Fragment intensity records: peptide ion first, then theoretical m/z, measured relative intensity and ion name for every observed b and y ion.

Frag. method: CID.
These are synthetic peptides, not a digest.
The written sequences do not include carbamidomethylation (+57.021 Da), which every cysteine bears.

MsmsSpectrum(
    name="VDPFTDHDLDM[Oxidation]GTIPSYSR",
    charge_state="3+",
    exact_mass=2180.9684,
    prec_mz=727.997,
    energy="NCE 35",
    peaks=[(305.153, 6, "y5^2"), (361.695, 2, "y6^2"), (425.214, 1, "y3"), (512.246, 3, "y4"), (514.247, 1, "y9^2"), (571.761, 2, "y10^2"), (609.299, 100, "y5"), (628.303, 1, "y11^2"), (651.769, 6, "b11^2"), (675.298, 1, "b6"), (680.280, 8, "b12^2"), (722.383, 5, "y6"), (754.346, 1, "y13^2"), (787.346, 25, "b14^2"), (823.431, 2, "y7"), (862.383, 2, "y15^2"), (880.452, 5, "y8"), (935.917, 1, "y16^2"), (984.444, 16, "y17^2"), (1040.468, 3, "b9"), (1041.957, 1, "y18^2"), (1155.495, 3, "b10"), (1573.684, 3, "b14")]
)

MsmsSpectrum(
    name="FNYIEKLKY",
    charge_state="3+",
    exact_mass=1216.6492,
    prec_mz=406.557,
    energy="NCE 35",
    peaks=[(182.081, 14, "y1"), (262.119, 15, "b2"), (276.181, 6, "y4^2"), (310.176, 3, "y2"), (340.703, 4, "y5^2"), (397.245, 9, "y6^2"), (398.205, 12, "b6^2"), (423.260, 4, "y3"), (425.182, 2, "b3"), (478.776, 100, "y7^2"), (518.795, 3, "b8^2"), (535.798, 64, "y8^2"), (538.266, 1, "b4"), (551.355, 4, "y4"), (680.398, 7, "y5"), (793.482, 4, "y6")]
)

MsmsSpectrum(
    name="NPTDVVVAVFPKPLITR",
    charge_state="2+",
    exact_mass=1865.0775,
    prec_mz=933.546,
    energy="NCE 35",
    peaks=[(313.151, 1, "b3"), (389.251, 1, "y3"), (428.178, 2, "b4"), (527.246, 6, "b5"), (571.358, 2, "y10^2"), (599.388, 12, "y5"), (620.892, 5, "y11^2"), (626.314, 9, "b6"), (670.427, 5, "y12^2"), (682.882, 1, "b13^2"), (719.961, 10, "y13^2"), (725.383, 7, "b7"), (727.482, 3, "y6"), (777.474, 2, "y14^2"), (796.420, 13, "b8"), (824.535, 87, "y7"), (827.998, 6, "y15^2"), (876.525, 1, "y16^2"), (895.488, 12, "b9"), (971.604, 100, "y8"), (1042.557, 6, "b10"), (1070.672, 58, "y9"), (1141.709, 79, "y10"), (1240.778, 53, "y11"), (1339.846, 30, "y12"), (1438.914, 3, "y13"), (1691.973, 2, "b16")]
)

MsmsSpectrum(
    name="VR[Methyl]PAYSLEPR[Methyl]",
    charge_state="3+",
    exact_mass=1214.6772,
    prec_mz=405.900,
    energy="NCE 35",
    peaks=[(135.600, 3, "b2^2"), (143.597, 1, "y2^2"), (189.135, 4, "y1"), (208.119, 3, "y3^2"), (219.645, 1, "b4^2"), (264.661, 35, "y4^2"), (270.192, 4, "b2"), (286.187, 100, "y2"), (301.176, 26, "b5^2"), (308.177, 53, "y5^2"), (344.692, 75, "b6^2"), (367.245, 1, "b3"), (389.708, 7, "y6^2"), (401.235, 4, "b7^2"), (415.230, 87, "y3"), (438.282, 8, "b4"), (465.756, 91, "b8^2"), (473.753, 3, "y8^2"), (528.314, 37, "y4"), (601.346, 32, "b5"), (615.346, 20, "y5"), (688.378, 23, "b6"), (801.462, 3, "b7")]
)

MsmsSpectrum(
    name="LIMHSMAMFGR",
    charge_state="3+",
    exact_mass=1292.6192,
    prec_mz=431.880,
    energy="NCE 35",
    peaks=[(190.108, 1, "y3^2"), (227.175, 8, "b2"), (232.140, 4, "y2"), (255.628, 4, "y4^2"), (291.147, 2, "y5^2"), (357.177, 2, "b6^2"), (379.209, 21, "y3"), (392.696, 5, "b7^2"), (458.216, 4, "b8^2"), (468.713, 2, "y8^2"), (510.249, 10, "y4"), (534.233, 100, "y9^2"), (581.286, 7, "y5"), (582.307, 3, "b5"), (590.775, 13, "y10^2"), (713.347, 2, "b6"), (784.384, 6, "b7"), (799.359, 2, "y7"), (915.425, 1, "b8")]
)